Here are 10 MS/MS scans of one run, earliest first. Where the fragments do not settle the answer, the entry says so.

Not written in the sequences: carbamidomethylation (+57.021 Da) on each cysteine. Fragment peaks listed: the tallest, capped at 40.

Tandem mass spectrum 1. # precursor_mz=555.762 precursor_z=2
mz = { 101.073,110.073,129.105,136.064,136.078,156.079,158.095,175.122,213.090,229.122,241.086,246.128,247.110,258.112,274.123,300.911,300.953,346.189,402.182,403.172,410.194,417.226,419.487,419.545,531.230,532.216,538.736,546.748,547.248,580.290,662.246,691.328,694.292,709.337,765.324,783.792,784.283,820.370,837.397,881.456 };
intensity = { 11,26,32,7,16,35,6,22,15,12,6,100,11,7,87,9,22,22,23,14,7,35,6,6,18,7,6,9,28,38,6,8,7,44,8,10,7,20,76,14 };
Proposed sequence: unassigned
Neutral mass: 1109.509 Da

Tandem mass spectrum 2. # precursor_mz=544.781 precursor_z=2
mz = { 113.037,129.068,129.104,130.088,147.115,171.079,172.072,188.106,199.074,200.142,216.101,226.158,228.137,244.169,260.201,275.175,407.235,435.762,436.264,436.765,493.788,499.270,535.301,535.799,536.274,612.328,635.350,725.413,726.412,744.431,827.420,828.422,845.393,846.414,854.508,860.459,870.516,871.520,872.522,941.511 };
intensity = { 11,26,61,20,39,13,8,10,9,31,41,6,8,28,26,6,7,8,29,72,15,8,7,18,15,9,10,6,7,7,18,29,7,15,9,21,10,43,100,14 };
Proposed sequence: NNN(-nh3)KVEYPK, probability 55%; else NN(-nh3)NKVEYPK, probability 10%; else N(-nh3)NNKVEYPK, probability 10%
Too few site-determining ions to place the modification firmly.
Neutral mass: 1087.547 Da
Ions assigned (first sequence): 129.104 y(1)-H2O, 147.115 y(1), 244.169 y(2), 860.459 y(7), 130.088 y(1)-NH3, 536.274 y(4), 635.350 y(5), 407.235 y(3), 845.393 b(7), 226.158 y(2)-H2O

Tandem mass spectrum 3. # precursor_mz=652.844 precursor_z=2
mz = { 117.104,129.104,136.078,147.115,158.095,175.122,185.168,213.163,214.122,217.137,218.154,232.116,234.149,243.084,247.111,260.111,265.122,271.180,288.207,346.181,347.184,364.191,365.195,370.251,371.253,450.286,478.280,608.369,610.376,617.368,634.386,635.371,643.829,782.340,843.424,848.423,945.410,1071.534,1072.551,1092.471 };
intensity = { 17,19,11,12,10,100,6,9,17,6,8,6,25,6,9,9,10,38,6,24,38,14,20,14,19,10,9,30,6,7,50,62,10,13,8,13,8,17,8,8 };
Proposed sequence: PFNNRVDLDSK, probability 25%
Neutral mass: 1303.673 Da
Ions assigned: 234.149 y(2), 1071.534 b(9), 147.115 y(1), 643.829 p-H2O++, 843.424 b(7), 217.137 a(2)

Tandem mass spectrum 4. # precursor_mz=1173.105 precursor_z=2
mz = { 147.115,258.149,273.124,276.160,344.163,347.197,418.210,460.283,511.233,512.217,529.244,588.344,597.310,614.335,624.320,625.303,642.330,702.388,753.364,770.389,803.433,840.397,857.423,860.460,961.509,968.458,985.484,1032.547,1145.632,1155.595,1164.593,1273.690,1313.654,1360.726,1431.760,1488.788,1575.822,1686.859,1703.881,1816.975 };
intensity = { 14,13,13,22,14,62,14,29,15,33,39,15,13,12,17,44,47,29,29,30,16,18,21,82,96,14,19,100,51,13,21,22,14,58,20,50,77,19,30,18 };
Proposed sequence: AANSGQLQSGASQLATGTNQLAEK, probability 99%
PTMs: none
Formula: C95H161N31O38
Neutral mass: 2344.195 Da
Ions assigned: 1032.547 y(10), 961.509 y(9), 860.460 y(8), 1575.822 y(16), 347.197 y(3), 1360.726 y(13), 1145.632 y(11), 1488.788 y(15), 642.330 b(7), 625.303 b(7)-NH3, 529.244 b(6), 512.217 b(6)-NH3, 770.389 b(8), 1703.881 y(17), 753.364 b(8)-NH3, 460.283 y(4), 702.388 y(6), 276.160 y(2), 1273.690 y(12), 857.423 b(9), 1164.593 p-NH3++, 1431.760 y(14), 985.484 b(11), 1686.859 y(17)-NH3, 1816.975 y(18), 840.397 b(9)-NH3, 624.320 b(7)-H2O, 803.433 y(7), 588.344 y(5), 511.233 b(6)-H2O, 147.115 y(1), 344.163 b(4), 968.458 b(11)-NH3, 1313.654 b(14), 273.124 internal ANS, 258.149 y(2)-H2O, 614.335 a(7)

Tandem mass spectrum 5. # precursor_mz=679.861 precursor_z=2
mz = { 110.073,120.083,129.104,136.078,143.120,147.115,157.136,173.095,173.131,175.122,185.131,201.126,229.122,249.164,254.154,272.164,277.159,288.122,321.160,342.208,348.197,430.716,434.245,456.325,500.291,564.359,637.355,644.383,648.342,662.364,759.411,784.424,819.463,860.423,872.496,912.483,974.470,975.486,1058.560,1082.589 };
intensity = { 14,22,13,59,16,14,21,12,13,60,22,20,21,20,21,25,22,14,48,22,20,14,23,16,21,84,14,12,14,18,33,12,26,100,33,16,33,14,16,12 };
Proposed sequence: ALSLNPDVDTASR, probability 99%
PTMs: none
Formula: C56H95N17O22
Neutral mass: 1357.707 Da
Ions assigned: 860.423 y(8), 175.122 y(1), 974.470 y(9), 272.164 b(3), 434.245 y(4), 185.131 b(2), 254.154 b(3)-H2O, 157.136 a(2), 288.122 internal DTA, 430.716 y(8)++, 648.342 y(6)

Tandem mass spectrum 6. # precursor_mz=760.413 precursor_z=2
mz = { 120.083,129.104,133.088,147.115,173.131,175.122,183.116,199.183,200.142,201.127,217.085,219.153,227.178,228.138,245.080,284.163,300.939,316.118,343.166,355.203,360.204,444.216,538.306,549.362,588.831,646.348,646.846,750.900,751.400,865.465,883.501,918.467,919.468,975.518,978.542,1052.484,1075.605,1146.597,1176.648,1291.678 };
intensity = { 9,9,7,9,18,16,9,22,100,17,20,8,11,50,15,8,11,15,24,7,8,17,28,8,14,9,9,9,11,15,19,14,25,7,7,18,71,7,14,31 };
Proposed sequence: NIDTPLSNDVFKR as its M+1 isotope, probability 99%
PTMs: none
Formula: C66H107N19O22
Neutral mass: 1518.811 Da (M+1 peak)
Ions assigned: 200.142 a(2), 1075.605 y(9), 228.138 b(2), 1291.678 y(11), 538.306 y(9)++, 343.166 b(3), 217.085 internal DT, 173.131 internal LS-CO, 444.216 b(4), 201.127 internal LS, 175.122 y(1), 865.465 y(7), 588.831 y(10)++, 1176.648 y(10), 751.400 p-NH3++, 120.083 imm F, 183.116 internal LS-H2O, 646.846 y(11)++ M+1, 646.348 y(11)++, 750.900 p-H2O++, 549.362 y(4)

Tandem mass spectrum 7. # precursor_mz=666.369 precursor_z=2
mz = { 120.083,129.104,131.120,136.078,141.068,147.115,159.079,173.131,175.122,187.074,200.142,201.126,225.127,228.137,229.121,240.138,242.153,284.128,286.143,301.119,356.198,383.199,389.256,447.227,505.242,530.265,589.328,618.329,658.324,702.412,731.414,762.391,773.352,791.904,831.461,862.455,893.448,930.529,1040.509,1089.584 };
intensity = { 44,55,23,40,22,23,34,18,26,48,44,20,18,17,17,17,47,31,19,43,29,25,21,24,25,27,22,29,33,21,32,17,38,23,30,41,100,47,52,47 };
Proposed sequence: LQNLMLLSGGER as its M+1 isotope, probability 99%
PTMs: none
Formula: C56H99N17O18S
Neutral mass: 1330.723 Da (M+1 peak)
Ions assigned: 242.153 b(2), 1089.584 y(10), 862.455 y(8), 731.414 y(7), 618.329 y(6), 356.198 b(3), 175.122 y(1), 505.242 y(5), 225.127 b(2)-NH3

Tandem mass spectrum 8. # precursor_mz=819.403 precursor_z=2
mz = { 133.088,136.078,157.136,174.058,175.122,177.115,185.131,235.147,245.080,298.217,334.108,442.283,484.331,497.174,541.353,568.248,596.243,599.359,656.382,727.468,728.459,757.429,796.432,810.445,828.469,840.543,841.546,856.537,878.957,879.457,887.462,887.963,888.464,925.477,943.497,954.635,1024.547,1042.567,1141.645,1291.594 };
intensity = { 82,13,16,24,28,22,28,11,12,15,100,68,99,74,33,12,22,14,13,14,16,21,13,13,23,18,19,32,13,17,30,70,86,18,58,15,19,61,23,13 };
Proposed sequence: DW(diox)YVVDATDVPLGR, probability 90%
PTMs: dioxidation on W2
Formula: C73H108N18O25
Neutral mass: 1636.791 Da
Ions assigned: 334.108 b(2), 497.174 b(3), 442.283 y(4), 1042.567 y(10), 943.497 y(9), 541.353 y(5), 175.122 y(1), 828.469 y(8), 1141.645 y(11), 596.243 b(4), 757.429 y(7), 1024.547 y(10)-H2O, 656.382 y(6), 136.078 imm Y, 568.248 a(4)

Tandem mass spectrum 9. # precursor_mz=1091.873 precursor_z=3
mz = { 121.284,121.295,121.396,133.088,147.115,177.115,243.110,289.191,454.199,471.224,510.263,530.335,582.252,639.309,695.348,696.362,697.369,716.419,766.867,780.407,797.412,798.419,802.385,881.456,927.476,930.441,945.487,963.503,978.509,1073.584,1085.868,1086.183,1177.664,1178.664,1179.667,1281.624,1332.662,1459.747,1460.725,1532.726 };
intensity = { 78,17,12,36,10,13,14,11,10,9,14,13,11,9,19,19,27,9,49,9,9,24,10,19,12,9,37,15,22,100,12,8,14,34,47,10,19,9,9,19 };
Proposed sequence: QNLDQIVCDKLNIDAPEANM(ox)EEWGALAAK as its M+1 isotope, probability 70%; else QNLDQIVCDKLN(deam)IDAPEANM(ox)EEWGALAAK, probability 15%
Either deamidation, or the instrument picked a heavier isotope.
Neutral mass: 3272.597 Da (M+1 peak)
Ions assigned (first sequence): 766.867 y(14)++, 695.348 b(6)-NH3, 1532.726 y(14), 243.110 b(2), 530.335 y(6), 1085.868 p-NH3+++, 289.191 y(3), 802.385 y(15)++, 454.199 b(4)-NH3, 147.115 y(1), 716.419 y(7), 471.224 b(4)

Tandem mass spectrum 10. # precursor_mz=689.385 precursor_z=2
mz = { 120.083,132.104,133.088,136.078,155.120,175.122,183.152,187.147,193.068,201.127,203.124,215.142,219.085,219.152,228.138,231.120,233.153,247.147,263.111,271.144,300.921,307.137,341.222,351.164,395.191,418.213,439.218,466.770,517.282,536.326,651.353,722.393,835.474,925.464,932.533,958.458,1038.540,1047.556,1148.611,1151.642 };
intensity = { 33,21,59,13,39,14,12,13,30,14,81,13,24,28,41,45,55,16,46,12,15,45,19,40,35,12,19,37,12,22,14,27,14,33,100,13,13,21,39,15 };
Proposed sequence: FVNGVISNIAETI as its M+1 isotope, probability 90%
PTMs: none
Formula: C62H101N15O20
Neutral mass: 1376.755 Da (M+1 peak)
Ions assigned: 233.153 y(2), 120.083 imm F, 219.152 a(2), 132.104 y(1), 247.147 b(2), 215.142 y(2)-H2O, 517.282 b(5), 418.213 b(4)

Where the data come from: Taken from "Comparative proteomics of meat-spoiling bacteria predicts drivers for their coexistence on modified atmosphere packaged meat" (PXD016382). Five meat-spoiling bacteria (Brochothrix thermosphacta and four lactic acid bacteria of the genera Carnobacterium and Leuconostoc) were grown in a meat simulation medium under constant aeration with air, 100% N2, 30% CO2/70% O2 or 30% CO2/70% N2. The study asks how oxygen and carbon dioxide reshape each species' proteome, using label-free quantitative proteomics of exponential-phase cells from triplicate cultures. Sample details: material: bacterial cells; medium: meat simulation medium; time: exponential growth phase. Enzyme used for proteolysis: trypsin. Mass spectrometer: Q Exactive HF-X. Fragmentation method: HCD.